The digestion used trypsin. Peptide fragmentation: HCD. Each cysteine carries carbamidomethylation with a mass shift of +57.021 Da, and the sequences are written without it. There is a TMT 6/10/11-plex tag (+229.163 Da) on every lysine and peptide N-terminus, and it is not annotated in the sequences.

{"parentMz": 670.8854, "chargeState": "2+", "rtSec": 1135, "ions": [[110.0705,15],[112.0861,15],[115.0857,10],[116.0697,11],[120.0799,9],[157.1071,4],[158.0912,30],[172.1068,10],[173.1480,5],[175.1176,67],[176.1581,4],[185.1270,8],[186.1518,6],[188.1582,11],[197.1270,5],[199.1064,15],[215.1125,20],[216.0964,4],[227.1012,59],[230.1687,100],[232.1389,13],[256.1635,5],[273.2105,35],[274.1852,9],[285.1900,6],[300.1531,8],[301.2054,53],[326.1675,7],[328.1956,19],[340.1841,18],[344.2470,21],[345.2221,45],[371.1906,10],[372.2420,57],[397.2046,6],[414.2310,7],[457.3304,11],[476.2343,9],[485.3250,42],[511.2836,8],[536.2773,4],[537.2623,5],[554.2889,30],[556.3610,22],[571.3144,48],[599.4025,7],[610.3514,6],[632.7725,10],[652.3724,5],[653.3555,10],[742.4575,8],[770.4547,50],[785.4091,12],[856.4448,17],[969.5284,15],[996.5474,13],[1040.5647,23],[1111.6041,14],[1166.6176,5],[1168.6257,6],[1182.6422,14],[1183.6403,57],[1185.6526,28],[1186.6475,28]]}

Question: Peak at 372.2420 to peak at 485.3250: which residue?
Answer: Difference 113.0830, in line with leucine or isoleucine (L/I) (residue mass 113.0841).

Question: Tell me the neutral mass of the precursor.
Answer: 1339.756 Da. Working: subtract the proton mass 1.00728 from the m/z, then multiply by 2.

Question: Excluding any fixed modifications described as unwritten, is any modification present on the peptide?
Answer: No, none to report.

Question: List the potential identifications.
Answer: AALADVPELGR
Chance of being right: 99%

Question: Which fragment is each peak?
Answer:
mz,ion
175.1176,y1
232.1389,y2
345.2221,y3
571.3144,y5
785.4091,y7
856.4448,y8
969.5284,y9
1040.5647,y10
301.2054,b1
372.2420,b2
485.3250,b3
556.3610,b4
770.4547,b6
996.5474,b8
157.1071,y1-H2O
158.0912,y1-NH3
215.1125,y2-NH3
328.1956,y3-NH3
554.2889,y5-NH3
652.3724,y6-H2O
653.3555,y6-NH3
273.2105,a1
344.2470,a2
457.3304,a3
742.4575,a6
185.1270,int. AL
197.1270,int. VP
199.1064,int. PE-CO
227.1012,int. PE
256.1635,int. ALA
300.1531,int. LAD
326.1675,int. VPE
340.1841,int. PEL
371.1906,int. ALAD
397.2046,int. PELG
112.0861,imm(R-NH3)
230.1687,intact tag

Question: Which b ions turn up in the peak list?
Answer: b1, b2, b3, b4, b6 and b8.